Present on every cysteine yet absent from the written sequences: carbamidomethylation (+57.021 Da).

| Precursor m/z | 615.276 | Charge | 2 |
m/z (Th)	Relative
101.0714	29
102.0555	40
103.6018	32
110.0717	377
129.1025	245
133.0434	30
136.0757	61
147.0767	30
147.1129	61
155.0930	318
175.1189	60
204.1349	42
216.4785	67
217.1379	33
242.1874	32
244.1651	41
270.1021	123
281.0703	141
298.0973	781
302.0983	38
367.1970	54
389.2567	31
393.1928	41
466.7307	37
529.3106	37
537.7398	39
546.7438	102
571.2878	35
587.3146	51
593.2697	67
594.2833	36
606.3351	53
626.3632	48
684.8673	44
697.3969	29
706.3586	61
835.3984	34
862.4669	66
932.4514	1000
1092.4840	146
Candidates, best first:
1. HCPELAEMSR	99%
Matched intensity: 64%
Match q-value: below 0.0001
Taxon: Mus musculus
Order not shown by the fragments: A6-E7, M8-S9
What each peak is: [(175.12, "y1"), (393.19, "y3"), (593.27, "y5"), (706.36, "y6"), (835.40, "y7"), (932.45, "y8"), (466.73, "y8^2"), (1092.48, "y9"), (546.74, "y9^2"), (298.10, "b2"), (537.74, "y9-H2O^2"), (270.10, "a2"), (102.06, "E immonium"), (110.07, "H immonium"), (133.04, "C(cam) immonium")]

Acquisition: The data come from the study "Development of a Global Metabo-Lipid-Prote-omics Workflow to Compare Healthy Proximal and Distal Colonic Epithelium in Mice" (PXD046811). The specimen is from Mus musculus. Proteolytic enzyme: trypsin. The instrument was Q Exactive HF-X, and the fragmentation method was HCD.